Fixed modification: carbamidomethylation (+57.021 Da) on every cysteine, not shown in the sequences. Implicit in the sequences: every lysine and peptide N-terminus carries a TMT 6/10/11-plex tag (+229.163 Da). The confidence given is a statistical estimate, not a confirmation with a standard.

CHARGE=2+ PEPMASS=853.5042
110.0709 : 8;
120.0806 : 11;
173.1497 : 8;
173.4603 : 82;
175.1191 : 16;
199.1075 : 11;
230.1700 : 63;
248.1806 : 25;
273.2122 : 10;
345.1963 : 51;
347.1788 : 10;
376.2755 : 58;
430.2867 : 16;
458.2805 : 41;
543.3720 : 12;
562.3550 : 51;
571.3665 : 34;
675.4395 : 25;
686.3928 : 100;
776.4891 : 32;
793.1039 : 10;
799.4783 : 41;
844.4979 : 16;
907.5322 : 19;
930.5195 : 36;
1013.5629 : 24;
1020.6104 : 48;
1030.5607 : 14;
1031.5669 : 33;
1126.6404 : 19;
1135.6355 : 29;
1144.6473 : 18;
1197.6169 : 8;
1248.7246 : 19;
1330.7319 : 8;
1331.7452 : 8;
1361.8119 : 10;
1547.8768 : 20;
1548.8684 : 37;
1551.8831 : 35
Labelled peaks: cleaved tag at 230.1700 | b1 at 345.1963 | y1 at 376.2755 | a2 at 430.2867 | b2 at 458.2805 | a3 at 543.3720 | y2 at 562.3550 | b3 at 571.3665 | y3 at 675.4395 | b4 at 686.3928 | y4 at 776.4891 | b5 at 799.4783 | precursor-H2O^2 at 844.4979 | y5 at 907.5322 | b6 at 930.5195 | b7-H2O at 1013.5629 | y6 at 1020.6104 | b7 at 1031.5669 | b8-H2O at 1126.6404 | y7 at 1135.6355 | b8 at 1144.6473 | y8 at 1248.7246 | b9 at 1330.7319 | b9 13C at 1331.7452 | y9 at 1361.8119
Candidate peptides: {"DLIDLMTLWK": "near certain"}
Mods: only the fixed ones | Formula: C74[13C]8H134N14[15N]2O20S | Calculated monoisotopic mass: 1704.9890 Da | Error: +2.8 ppm | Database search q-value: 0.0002 | Taxon: Homo sapiens | Observed mass: 1704.994 Da

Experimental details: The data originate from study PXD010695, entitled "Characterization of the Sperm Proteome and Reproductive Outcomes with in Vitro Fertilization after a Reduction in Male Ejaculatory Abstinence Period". Source organism: Homo sapiens. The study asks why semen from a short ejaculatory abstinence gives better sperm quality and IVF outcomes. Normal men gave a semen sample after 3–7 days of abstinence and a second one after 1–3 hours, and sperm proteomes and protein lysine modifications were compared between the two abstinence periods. Sample conditions: material: sperm from semen; clinical group: normal. Digestion of the proteins employed trypsin. Note that the data were acquired on Orbitrap Fusion with HCD fragmentation.